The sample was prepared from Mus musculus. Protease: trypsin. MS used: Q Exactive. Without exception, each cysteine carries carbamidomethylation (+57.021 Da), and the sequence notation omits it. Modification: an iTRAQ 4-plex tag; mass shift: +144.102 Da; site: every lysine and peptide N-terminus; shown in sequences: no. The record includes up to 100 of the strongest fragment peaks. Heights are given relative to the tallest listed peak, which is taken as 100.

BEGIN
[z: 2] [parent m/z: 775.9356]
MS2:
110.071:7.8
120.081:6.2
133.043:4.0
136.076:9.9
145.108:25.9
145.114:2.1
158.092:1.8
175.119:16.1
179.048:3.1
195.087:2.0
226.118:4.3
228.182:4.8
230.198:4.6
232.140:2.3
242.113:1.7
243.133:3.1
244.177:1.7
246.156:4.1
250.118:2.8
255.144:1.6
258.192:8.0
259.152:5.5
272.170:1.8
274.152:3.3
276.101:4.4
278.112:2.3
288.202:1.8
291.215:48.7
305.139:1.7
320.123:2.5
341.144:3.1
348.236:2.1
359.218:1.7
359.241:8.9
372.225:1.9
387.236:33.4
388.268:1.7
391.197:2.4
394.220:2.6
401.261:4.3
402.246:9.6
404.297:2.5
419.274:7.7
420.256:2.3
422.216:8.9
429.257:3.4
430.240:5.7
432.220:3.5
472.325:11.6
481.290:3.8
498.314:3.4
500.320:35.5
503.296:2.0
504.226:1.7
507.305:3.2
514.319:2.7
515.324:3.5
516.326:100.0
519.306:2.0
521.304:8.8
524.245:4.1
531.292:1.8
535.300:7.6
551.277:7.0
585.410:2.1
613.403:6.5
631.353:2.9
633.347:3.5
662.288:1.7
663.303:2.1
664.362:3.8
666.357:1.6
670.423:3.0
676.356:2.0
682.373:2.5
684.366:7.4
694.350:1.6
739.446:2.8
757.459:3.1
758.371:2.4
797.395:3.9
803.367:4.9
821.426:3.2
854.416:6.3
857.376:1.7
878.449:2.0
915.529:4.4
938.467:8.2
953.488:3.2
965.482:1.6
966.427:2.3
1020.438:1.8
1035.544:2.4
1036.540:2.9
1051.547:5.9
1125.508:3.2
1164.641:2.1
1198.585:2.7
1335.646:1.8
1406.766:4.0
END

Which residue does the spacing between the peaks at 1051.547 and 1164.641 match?
The peaks are 113.094 apart, matching leucine or isoleucine (L/I) with residue mass 113.084.

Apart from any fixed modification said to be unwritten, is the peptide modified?
None.

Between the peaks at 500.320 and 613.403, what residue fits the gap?
gap=113.083; residue=leucine or isoleucine (L/I); residue mass=113.084

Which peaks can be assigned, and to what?
y1 (291.215), y2 (419.274), y3 (516.326), y4 (631.353), y7 (938.467), y8 (1051.547), y9 (1164.641), b1 (258.192), b2 (387.236), b3 (500.320), b4 (613.403), b5 (670.423), b6 (757.459), b8 (1035.544), y2-H2O (401.261), y2-NH3 (402.246), y3-H2O (498.314), y6-H2O²⁺ (432.220), b6-H2O (739.446), a1 (230.198), a2 (359.241), a3 (472.325), a4 (585.410), PQ internal (226.118), EL internal (243.133), DPQ internal (341.144), imm Y (136.076), intact tag (145.108), b8 isotope (1036.540)

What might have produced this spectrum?
IELLGSYDPQK 0.99